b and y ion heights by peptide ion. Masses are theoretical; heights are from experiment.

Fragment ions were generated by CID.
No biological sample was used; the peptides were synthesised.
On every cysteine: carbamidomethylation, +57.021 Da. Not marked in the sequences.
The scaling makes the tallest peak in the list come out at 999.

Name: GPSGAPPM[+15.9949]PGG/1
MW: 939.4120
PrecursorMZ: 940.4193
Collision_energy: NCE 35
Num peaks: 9
474.202 10 y(5)
571.254 999 y(6)
642.292 30 y(7)
699.313 30 y(8)
711.313 370 b(8)
786.345 20 y(9)
808.366 10 b(9)
865.387 30 b(10)
883.398 10 y(10)

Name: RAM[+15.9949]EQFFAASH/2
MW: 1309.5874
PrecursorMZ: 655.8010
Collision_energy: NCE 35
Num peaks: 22
243.109 260 y(2)
314.146 150 y(3)
375.181 20 b(3)
385.183 130 y(4)
390.179 30 b(6) 2+
463.713 70 b(7) 2+
499.232 170 b(8) 2+
504.223 90 b(4)
532.251 130 y(5)
534.750 80 b(9) 2+
542.232 20 y(9) 2+
578.266 70 b(10) 2+
632.282 200 b(5)
679.320 50 y(6)
779.350 220 b(6)
807.378 40 y(7)
926.419 290 b(7)
936.421 10 y(8)
997.456 350 b(8)
1068.493 859 b(9)
1154.494 30 y(10)
1155.525 999 b(10)

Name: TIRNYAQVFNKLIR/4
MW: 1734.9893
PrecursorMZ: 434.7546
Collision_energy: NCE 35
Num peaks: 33
175.119 30 y(1)
201.147 10 y(3) 2+
215.139 30 b(2)
243.145 10 b(4) 2+
288.203 40 y(2)
297.192 20 y(7) 3+
322.216 50 y(5) 2+
324.677 80 b(5) 2+
339.878 80 y(8) 3+
360.195 180 b(6) 2+
363.557 40 y(9) 3+
371.240 30 b(3)
395.750 150 y(6) 2+
401.287 60 y(3)
417.912 80 y(10) 3+
424.225 40 b(7) 2+
445.285 260 y(7) 2+
445.910 150 b(11) 3+
473.759 40 b(8) 2+
485.283 30 b(4)
507.960 999 y(12) 3+
509.314 909 y(8) 2+
521.300 10 b(13) 3+
529.382 30 y(4)
544.832 559 y(9) 2+
545.654 350 y(13) 3+
547.293 30 b(9) 2+
626.364 20 y(10) 2+
643.425 30 y(5)
648.346 60 b(5)
668.362 10 b(11) 2+
719.383 30 b(6)
790.493 10 y(6)

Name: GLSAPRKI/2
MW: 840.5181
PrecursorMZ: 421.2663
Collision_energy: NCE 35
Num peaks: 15
132.102 10 y(1)
171.113 200 b(2)
257.179 80 y(4) 2+
258.145 140 b(3)
260.197 20 y(2)
292.698 120 y(5) 2+
329.182 30 b(4)
336.214 999 y(6) 2+
355.719 50 b(7) 2+
392.756 70 y(7) 2+
513.351 909 y(4)
582.336 20 b(6)
584.388 280 y(5)
671.420 819 y(6)
710.431 50 b(7)

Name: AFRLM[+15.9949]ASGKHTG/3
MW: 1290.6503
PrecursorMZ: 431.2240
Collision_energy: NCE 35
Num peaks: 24
177.087 81 y(2)
219.113 32 b(2)
293.651 64 y(6) 2+
314.146 48 y(3)
318.170 113 b(5) 2+
329.169 48 y(7) 2+
353.689 177 b(6) 2+
375.214 113 b(3)
397.205 258 b(7) 2+
402.687 177 y(8) 2+
425.716 999 b(8) 2+
442.241 32 y(4)
459.229 32 y(9) 2+
488.298 97 b(4)
489.763 48 b(9) 2+
499.262 145 y(5)
537.280 258 y(10) 2+
558.293 145 b(10) 2+
586.294 97 y(6)
608.816 97 b(11) 2+
610.814 161 y(11) 2+
635.333 129 b(5)
657.331 129 y(7)
706.370 81 b(6)

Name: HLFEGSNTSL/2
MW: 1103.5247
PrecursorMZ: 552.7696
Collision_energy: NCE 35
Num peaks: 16
219.134 354 y(2)
251.150 32 b(2)
320.182 97 y(3)
398.219 129 b(3)
434.225 290 y(4)
443.706 451 b(8) 2+
487.222 999 b(9) 2+
521.257 97 y(5)
527.261 193 b(4)
578.278 97 y(6)
584.283 32 b(5)
671.315 193 b(6)
707.321 161 y(7)
785.358 193 b(7)
886.405 838 b(8)
973.437 419 b(9)

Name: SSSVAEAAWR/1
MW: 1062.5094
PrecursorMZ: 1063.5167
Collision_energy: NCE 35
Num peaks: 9
361.172 50 b(4)
432.209 60 b(5)
503.272 999 y(4)
561.251 30 b(6)
632.289 110 b(7)
703.326 170 b(8)
802.421 120 y(7)
889.453 260 y(8)
976.485 40 y(9)

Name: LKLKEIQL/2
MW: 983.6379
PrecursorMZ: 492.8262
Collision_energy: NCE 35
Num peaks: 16
242.186 430 b(2)
260.160 70 y(2)
355.270 100 b(3)
363.250 50 b(6) 2+
372.237 30 y(6) 2+
373.245 50 y(3)
427.279 759 b(7) 2+
436.284 519 y(7) 2+
483.365 999 b(4)
502.287 10 y(4)
612.408 150 b(5)
630.382 180 y(5)
725.492 250 b(6)
743.466 929 y(6)
853.551 140 b(7)
871.561 40 y(7)

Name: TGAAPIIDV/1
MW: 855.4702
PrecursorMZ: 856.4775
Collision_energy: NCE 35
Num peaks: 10
301.151 20 b(4)
346.197 20 y(3)
398.203 20 b(5)
511.287 220 b(6)
556.334 999 y(5)
624.372 569 b(7)
627.371 190 y(6)
698.408 10 y(7)
739.398 430 b(8)
755.430 20 y(8)

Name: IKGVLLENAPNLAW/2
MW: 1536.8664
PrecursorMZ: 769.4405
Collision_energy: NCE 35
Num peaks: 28
242.186 40 b(2)
276.134 90 y(2)
299.208 20 b(3)
389.218 30 y(3)
398.276 120 b(4)
469.787 60 b(9) 2+
503.261 20 y(4)
511.360 350 b(5)
518.313 20 b(10) 2+
575.335 180 b(11) 2+
600.314 579 y(5)
624.444 440 b(6)
631.877 270 b(12) 2+
667.396 999 b(13) 2+
671.351 190 y(6)
712.898 240 y(13) 2+
753.487 340 b(7)
785.394 90 y(7)
867.530 200 b(8)
914.437 320 y(8)
938.567 569 b(9)
1027.521 190 y(9)
1035.620 60 b(10)
1140.605 130 y(10)
1149.663 110 b(11)
1262.747 300 b(12)
1296.695 120 y(12)
1333.784 130 b(13)

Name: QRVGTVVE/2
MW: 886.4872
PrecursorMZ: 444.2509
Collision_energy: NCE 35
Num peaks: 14
148.060 410 y(1)
247.129 519 y(2)
285.167 100 b(2)
321.190 110 b(6) 2+
346.197 50 y(3)
370.724 559 b(7) 2+
380.222 120 y(7) 2+
384.235 70 b(3)
504.266 250 y(5)
542.305 120 b(5)
603.335 150 y(6)
641.373 789 b(6)
740.441 999 b(7)
759.436 60 y(7)